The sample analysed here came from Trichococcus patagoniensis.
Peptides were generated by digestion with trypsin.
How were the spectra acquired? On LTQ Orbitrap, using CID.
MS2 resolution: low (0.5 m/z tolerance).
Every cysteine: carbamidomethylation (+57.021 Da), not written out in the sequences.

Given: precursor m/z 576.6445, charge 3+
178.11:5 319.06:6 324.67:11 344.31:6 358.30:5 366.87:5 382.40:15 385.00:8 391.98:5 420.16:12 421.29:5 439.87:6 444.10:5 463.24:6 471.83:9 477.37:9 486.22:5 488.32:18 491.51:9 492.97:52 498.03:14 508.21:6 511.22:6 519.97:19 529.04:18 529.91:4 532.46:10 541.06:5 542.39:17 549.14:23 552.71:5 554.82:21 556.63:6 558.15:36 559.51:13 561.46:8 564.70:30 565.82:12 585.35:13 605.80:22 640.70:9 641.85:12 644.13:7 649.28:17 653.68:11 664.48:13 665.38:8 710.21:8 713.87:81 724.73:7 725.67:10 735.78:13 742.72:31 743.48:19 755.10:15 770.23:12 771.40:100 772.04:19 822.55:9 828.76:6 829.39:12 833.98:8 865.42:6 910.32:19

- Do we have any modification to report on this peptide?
  No, nothing to report.

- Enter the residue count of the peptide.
  15 amino acid residues.

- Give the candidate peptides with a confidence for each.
  1. ADDEQLAQEKLQVIK | 0.99

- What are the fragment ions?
  y13++ = 771.40, y12++ = 713.87, y8++ = 492.97, b10++ = 564.70, y9++ = 529.04, y11++ = 649.28, y10++ = 585.35, y14++ = 829.39

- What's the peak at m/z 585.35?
  Ion y10++ is the peak at m/z 585.35: the last 10 residues (LAQEKLQVIK), charge 2+.

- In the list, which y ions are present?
  y8, y9, y10, y11, y12, y13 and y14.